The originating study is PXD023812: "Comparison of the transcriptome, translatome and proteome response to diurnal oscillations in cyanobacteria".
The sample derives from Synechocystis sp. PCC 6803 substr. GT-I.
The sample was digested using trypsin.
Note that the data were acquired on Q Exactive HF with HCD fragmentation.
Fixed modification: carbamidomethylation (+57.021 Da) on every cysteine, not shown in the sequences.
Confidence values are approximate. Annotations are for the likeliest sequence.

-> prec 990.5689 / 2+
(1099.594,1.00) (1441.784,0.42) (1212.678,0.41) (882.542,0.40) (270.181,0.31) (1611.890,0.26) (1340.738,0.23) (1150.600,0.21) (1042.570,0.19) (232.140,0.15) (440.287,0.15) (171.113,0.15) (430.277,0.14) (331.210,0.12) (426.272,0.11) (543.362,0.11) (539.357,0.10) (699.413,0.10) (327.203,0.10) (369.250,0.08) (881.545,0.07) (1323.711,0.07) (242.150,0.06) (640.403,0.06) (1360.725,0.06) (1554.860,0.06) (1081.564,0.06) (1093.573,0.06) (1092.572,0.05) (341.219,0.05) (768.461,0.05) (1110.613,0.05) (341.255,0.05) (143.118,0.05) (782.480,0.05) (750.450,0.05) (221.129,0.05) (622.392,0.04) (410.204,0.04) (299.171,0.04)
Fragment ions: 232.140 is y2+ +GR, 331.210 is y3+ +V, 430.277 is y4+ +V, 543.362 is y5+ +I, 882.542 is y8+ +PEI, 1042.570 is y9+ +C, 1099.594 is y10+ +G, 1212.678 is y11+ +L, 1340.738 is y12+ +Q, 1441.784 is y13+ +T, 1554.860 is y14+ +L, 1611.890 is y15+ +G, 171.113 is b2+ +AV, 270.181 is b3+ +V, 369.250 is b4+ +V, 426.272 is b5+ +G, 539.357 is b6+ +L, 640.403 is b7+ +T, 768.461 is b8+ +Q, 881.545 is b9+ +L, 1323.711 is y12-NH3+, 622.392 is b7-H2O+, 750.450 is b8-H2O+, 1081.564 is b11-NH3+, 143.118 is a2+, 341.255 is a4+, 242.150 is int. QL, 299.171 is int. QLG
Likeliest peptide: AVVVGLTQLGCPEIIVVGR (almost certain)
Modifications: only the fixed ones
Formula: C88H154N24O25S
Precursor mass error: -0.3 ppm
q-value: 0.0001
From protein: Shikimate dehydrogenase (NADP(+)) (aroE, P74591)
Taxon: Synechocystis sp.